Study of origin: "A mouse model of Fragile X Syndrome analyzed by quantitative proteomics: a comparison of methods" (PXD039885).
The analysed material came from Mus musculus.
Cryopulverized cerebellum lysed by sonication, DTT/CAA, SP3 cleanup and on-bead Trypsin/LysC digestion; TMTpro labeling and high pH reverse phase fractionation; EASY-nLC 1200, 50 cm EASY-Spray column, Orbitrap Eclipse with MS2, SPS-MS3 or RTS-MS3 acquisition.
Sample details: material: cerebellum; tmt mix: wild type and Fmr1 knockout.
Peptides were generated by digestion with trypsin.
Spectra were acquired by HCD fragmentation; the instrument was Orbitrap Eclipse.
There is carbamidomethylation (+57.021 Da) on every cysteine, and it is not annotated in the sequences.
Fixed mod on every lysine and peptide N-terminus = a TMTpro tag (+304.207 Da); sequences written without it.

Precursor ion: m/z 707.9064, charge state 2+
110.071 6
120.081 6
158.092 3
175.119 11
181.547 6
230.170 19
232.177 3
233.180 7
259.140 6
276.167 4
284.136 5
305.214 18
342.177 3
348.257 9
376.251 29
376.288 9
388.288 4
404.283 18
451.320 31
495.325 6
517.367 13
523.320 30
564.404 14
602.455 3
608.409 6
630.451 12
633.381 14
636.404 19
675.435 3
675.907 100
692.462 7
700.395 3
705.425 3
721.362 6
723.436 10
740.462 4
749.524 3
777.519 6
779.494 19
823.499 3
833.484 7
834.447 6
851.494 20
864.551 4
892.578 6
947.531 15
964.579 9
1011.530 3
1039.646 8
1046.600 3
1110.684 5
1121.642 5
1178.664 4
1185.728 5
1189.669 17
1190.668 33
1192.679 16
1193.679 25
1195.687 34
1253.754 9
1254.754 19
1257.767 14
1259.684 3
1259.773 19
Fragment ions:
| m/z | ion |
|---|---|
| 120.081 | imm F |
| 158.092 | y1-NH3 |
| 175.119 | y1 |
| 259.140 | y2-NH3 |
| 276.167 | y2 |
| 305.214 | tag ion |
| 376.288 | a1 |
| 404.283 | b1 |
| 517.367 | b2 |
| 602.455 | a3 |
| 630.451 | b3 |
| 675.907 | parent-CH4SO²⁺ |
| 721.362 | y6-CH4SO |
| 749.524 | a4 |
| 777.519 | b4 |
| 834.447 | y7-CH4SO |
| 864.551 | b5 |
| 947.531 | y8-CH4SO |
| 1011.530 | y8 |
| 1121.642 | b7-H2O |
First choice: VLIFSQM(+15.99)TR
P(correct): 90%
Molecular formula: C57[13C]7H108N14[15N]2O17S
Precursor error: +0.6 ppm
Matched intensity: 32%
Bond coverage: 7 of 8
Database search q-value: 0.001